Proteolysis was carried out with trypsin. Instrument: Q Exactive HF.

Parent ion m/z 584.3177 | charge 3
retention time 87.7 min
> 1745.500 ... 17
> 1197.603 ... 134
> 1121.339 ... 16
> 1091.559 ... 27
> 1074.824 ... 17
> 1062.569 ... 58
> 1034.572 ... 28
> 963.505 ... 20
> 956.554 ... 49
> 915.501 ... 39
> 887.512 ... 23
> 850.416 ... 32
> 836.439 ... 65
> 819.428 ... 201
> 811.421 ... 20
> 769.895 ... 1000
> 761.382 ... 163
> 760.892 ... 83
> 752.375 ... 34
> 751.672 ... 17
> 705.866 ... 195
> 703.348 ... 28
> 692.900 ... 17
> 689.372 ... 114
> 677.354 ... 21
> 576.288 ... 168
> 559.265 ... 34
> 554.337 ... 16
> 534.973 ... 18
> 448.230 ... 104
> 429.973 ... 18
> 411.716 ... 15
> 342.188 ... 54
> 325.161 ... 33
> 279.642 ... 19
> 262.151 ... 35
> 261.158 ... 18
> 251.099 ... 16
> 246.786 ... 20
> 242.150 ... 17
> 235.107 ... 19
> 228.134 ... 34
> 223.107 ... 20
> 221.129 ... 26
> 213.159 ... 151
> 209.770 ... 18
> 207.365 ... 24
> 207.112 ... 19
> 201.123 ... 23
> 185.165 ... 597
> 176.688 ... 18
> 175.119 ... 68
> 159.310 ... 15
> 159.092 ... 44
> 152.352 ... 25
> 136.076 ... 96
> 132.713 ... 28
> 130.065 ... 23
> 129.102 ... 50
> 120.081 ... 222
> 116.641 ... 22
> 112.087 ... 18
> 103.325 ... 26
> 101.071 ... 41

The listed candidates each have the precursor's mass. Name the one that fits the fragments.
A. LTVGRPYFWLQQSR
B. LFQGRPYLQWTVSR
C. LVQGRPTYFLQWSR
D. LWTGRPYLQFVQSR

LVQGRPTYFLQWSR (C). Number of matched b and y ions: 3 for A, 4 for B, 15 for C and 3 for D.

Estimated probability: 99%
Interpreted peaks: 101.071: imm. Q | 112.087: imm. R-NH3 | 120.081: imm. F | 136.076: imm. Y | 159.092: imm. W | 175.119: y1 | 185.165: a2 | 213.159: b2 | 228.134: int(VQ) | 242.150: int(LQ) | 261.158: int(FL) | 262.151: y2 | 279.642: y4-H2O++ | 342.188: int(QGR) | 448.230: y3 | 554.337: b5 | 559.265: y4-NH3 | 576.288: y4 | 677.354: y10++ | 689.372: y5 | 705.866: y11++ | 760.892: y12-H2O++ | 761.382: y12-NH3++ | 769.895: y12++ | 819.428: y13++ | 836.439: y6 | 887.512: a8 | 915.501: b8 | 1034.572: a9 | 1062.569: b9 | 1197.603: y9